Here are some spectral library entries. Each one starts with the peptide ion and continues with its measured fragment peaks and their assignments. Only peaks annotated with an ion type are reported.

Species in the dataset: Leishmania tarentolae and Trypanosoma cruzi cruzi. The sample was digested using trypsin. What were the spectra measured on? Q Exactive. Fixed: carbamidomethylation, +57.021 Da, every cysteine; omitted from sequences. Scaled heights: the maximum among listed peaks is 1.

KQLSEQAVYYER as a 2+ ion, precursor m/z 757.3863
> 171.1148 [0.097] int(AV)
> 175.1194 [0.344] y1
> 214.1553 [0.124] int(QL-CO)
> 239.1503 [0.390] b2-H2O
> 240.1347 [0.367] b2-NH3
> 242.1508 [0.106] int(QL)
> 257.1615 [0.195] b2
> 352.2380 [0.108] b3-H2O
> 370.2469 [0.165] b3
> 467.2263 [0.133] y3
> 630.2900 [0.268] y4
> 729.3594 [0.150] y5
> 800.3972 [0.197] y6
> 928.4540 [0.190] y7
> 1057.4882 [0.297] y8
> 1144.5265 [0.691] y9
> 1257.6108 [1.000] y10
> 1368.6533 [0.110] y11-NH3
Est. probability: 0.99

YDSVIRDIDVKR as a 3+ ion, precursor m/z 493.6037
> 136.0758 [1.000] immonium Y
> 159.1128 [0.033] int(SV-CO)
> 175.1190 [0.207] y1
> 187.1067 [0.012] int(SV)
> 251.1022 [0.133] a2
> 279.0975 [0.090] b2
> 303.2133 [0.029] y2
> 366.1278 [0.027] b3
> 402.2827 [0.141] y3
> 507.8045 [0.030] y8++
> 517.3083 [0.038] y4
> 557.3381 [0.032] y9++
> 600.8575 [0.204] y10++
> 630.3926 [0.027] y5
> 658.3698 [0.142] y11++
> 849.4141 [0.022] b7
> 884.4921 [0.018] y7-NH3
Est. probability: 0.99

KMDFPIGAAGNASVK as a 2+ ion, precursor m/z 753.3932
> 129.1022 [0.703] y1-H2O
> 130.0865 [0.085] y1-NH3
> 147.1130 [0.196] y1
> 183.1487 [0.075] int(PI-CO)
> 211.1431 [0.037] int(PI)
> 243.1157 [0.041] b2-NH3
> 246.1817 [0.070] y2
> 247.0743 [0.056] int(MD)
> 260.1429 [0.091] b2
> 333.2122 [0.109] y3
> 357.1586 [0.096] b3-H2O
> 358.1438 [0.043] b3-NH3
> 375.1675 [0.221] b3
> 444.2463 [0.033] y10++
> 492.7791 [0.089] y11++
> 494.2426 [0.137] a4
> 504.2233 [0.046] b4-H2O
> 522.2354 [0.313] b4
> 575.3145 [0.118] y6
> 587.2900 [0.099] b12++
> 646.3526 [0.124] y7
> 717.3859 [0.083] y8
> 732.3741 [0.124] b6
> 744.3943 [0.056] parent-H2O++
> 744.8845 [0.064] parent-NH3++
> 774.4088 [0.367] y9
> 789.3949 [0.042] b7
> 860.4343 [0.050] b8
> 887.4933 [0.152] y10
> 966.5364 [0.046] y11-H2O
> 967.5263 [0.061] y11-NH3
> 984.5465 [1.000] y11
> 1131.6171 [0.237] y12
> 1246.6487 [0.232] y13
> 1260.6018 [0.058] b13
> 1360.6713 [0.049] y14-NH3
> 1377.6738 [0.137] y14
Est. probability: 0.99